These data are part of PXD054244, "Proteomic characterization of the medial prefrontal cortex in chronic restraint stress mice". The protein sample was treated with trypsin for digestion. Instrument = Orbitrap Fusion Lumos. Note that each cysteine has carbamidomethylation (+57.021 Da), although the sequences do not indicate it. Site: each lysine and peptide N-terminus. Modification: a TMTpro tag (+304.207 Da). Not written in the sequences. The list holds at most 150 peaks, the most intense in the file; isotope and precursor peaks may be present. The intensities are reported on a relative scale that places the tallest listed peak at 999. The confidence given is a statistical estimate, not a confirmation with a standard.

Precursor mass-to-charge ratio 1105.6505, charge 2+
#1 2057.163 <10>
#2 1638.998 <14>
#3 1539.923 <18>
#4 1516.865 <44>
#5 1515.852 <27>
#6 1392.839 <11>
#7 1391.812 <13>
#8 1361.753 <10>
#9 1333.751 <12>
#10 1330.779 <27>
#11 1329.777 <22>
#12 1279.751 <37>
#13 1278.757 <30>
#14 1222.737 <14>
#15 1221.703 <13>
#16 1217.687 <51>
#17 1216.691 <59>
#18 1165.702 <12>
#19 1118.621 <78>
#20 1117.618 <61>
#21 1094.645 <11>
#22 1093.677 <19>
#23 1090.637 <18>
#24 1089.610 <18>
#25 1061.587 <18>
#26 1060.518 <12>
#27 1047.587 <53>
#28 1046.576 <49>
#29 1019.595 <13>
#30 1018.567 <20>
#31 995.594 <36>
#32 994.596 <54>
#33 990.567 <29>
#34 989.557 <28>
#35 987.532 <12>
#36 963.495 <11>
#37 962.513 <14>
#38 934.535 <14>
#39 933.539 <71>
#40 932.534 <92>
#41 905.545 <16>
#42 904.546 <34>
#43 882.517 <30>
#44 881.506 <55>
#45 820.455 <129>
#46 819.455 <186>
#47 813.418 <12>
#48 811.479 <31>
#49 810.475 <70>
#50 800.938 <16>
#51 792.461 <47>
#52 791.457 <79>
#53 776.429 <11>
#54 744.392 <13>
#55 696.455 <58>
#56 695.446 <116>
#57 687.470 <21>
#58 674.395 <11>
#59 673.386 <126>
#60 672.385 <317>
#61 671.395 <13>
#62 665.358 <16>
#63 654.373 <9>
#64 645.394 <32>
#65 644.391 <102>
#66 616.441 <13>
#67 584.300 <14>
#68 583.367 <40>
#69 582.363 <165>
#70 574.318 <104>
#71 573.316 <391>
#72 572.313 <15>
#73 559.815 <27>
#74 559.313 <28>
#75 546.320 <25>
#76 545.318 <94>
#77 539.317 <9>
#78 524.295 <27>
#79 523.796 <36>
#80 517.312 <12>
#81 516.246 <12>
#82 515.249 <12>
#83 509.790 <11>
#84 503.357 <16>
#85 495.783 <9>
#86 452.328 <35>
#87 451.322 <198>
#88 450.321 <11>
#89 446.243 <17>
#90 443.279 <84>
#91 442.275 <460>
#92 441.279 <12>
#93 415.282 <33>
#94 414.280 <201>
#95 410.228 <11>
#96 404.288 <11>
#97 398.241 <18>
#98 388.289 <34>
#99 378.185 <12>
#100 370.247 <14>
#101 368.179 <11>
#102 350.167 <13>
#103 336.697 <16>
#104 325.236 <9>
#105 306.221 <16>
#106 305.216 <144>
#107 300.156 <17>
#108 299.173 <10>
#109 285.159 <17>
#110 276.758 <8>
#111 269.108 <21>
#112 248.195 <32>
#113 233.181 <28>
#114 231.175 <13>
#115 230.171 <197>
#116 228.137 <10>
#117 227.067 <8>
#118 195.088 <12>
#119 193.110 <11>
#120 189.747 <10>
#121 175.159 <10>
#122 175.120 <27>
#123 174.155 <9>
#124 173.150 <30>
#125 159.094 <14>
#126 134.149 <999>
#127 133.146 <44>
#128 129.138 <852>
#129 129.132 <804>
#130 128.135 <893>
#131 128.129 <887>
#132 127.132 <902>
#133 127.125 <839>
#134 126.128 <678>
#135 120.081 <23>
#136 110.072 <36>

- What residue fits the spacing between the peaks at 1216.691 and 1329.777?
  They sit 113.086 apart, and that matches leucine or isoleucine (L/I) (residue mass 113.084).

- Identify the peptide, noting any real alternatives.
  1) HMVFLGGAVLADIMK (90%)

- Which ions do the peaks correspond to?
  110.07 = immonium H | 120.08 = immonium F | 126.13 = reporter | 127.13 = reporter | 127.13 = reporter | 128.13 = reporter | 128.14 = reporter | 129.13 = reporter | 129.14 = reporter | 133.15 = reporter | 134.15 = reporter | 228.14 = int. LGG | 285.16 = int. GGAV | 299.17 = int. LGGA | 300.16 = int. LAD | 305.22 = whole tag | 306.22 = whole tag iso1 | 378.19 = int. MVF | 414.28 = a1 | 415.28 = a1 iso1 | 442.28 = b1 | 443.28 = b1 iso1 | 451.32 = y1 | 452.33 = y1 iso1 | 523.80 = b7^2 | 524.30 = b7^2 iso1 | 545.32 = a2 | 546.32 = a2 iso1 | 559.31 = b8^2 | 559.82 = b8^2 iso1 | 573.32 = b2 | 574.32 = b2 iso1 | 582.36 = y2 | 583.37 = y2 iso1 | 644.39 = a3 | 645.39 = a3 iso1 | 654.37 = b3-18 | 672.39 = b3 | 673.39 = b3 iso1 | 674.40 = b3 iso2 | 695.45 = y3 | 696.46 = y3 iso1 | 791.46 = a4 | 792.46 = y4-18 | 810.48 = y4 | 811.48 = y4 iso1 | 819.46 = b4 | 820.46 = b4 iso1 | 881.51 = y5 | 882.52 = y5 iso1 | 904.55 = a5 | 905.55 = a5 iso1 | 932.53 = b5 | 933.54 = b5 iso1 | 934.54 = b5 iso2 | 989.56 = b6 | 990.57 = b6 iso1 | 994.60 = y6 | 995.59 = y6 iso1 | 1046.58 = b7 | 1047.59 = b7 iso1 | 1093.68 = y7 | 1117.62 = b8 | 1118.62 = b8 iso1 | 1216.69 = b9 | 1217.69 = b9 iso1 | 1278.76 = y10 | 1279.75 = y10 iso1 | 1329.78 = b10 | 1330.78 = b10 iso1 | 1515.85 = b12 | 1516.87 = b12 iso1

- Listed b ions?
  b1, b2, b3, b4, b5, b6, b7, b8, b9, b10 and b12.

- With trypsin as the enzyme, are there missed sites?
  Missed cleavages: none.

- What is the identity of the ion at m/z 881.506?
  m/z 881.506 = y5; the last 5 residues (ADIMK), charge 1+.